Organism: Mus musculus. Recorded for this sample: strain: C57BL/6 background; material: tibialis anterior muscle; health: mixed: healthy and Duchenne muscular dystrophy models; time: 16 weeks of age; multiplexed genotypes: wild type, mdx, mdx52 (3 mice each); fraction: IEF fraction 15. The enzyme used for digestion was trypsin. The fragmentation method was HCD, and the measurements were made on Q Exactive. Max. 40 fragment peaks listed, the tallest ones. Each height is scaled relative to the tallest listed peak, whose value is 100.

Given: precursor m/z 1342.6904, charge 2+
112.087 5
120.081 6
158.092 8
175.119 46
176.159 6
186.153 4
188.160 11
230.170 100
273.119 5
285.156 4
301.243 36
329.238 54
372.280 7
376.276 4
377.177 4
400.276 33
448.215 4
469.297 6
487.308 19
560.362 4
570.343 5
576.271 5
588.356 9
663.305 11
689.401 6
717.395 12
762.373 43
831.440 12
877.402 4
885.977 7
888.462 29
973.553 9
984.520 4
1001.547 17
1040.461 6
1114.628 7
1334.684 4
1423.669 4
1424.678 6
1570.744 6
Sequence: [+229.1629]-VASTENGIIFGNIVYDVSGAASDR
Confidence: confident, 99%
Mods: a TMT 6/10/11-plex tag on the N-terminus
Chemical formula: C114[13C]4H187N30[15N]O40
Monoisotopic mass: 2683.3656 Da
Mass error: +0.2 ppm
Share of listed intensity explained: 94%
Backbone bonds with an ion: 18 of 23
Precursor neutral mass: 2683.366 Da
Order not shown by the fragments: G11-V14, G19-A20, S22-D23
Annotation:
112.087 5 Imm-R-NH3
120.081 6 Imm-F
158.092 8 y1-NH3
175.119 46 y1
176.159 6 ?
186.153 4 ?
188.160 11 ?
230.170 100 intact tag
273.119 5 y2-NH3
285.156 4 int(NGI)
301.243 36 a1
329.238 54 b1
372.280 7 a2
376.276 4 ?
377.177 4 y3
400.276 33 b2
448.215 4 y4
469.297 6 b3-H2O
487.308 19 b3
560.362 4 a4
570.343 5 b4-H2O
576.271 5 y6
588.356 9 b4
663.305 11 y7
689.401 6 a5
717.395 12 b5
762.373 43 y8
831.440 12 b6
877.402 4 y9
885.977 7 ?
888.462 29 b7
973.553 9 a8
984.520 4 b8-NH3
1001.547 17 b8
1040.461 6 y10
1114.628 7 b9
1334.684 4 ?
1423.669 4 y14
1424.678 6 y14+i
1570.744 6 y15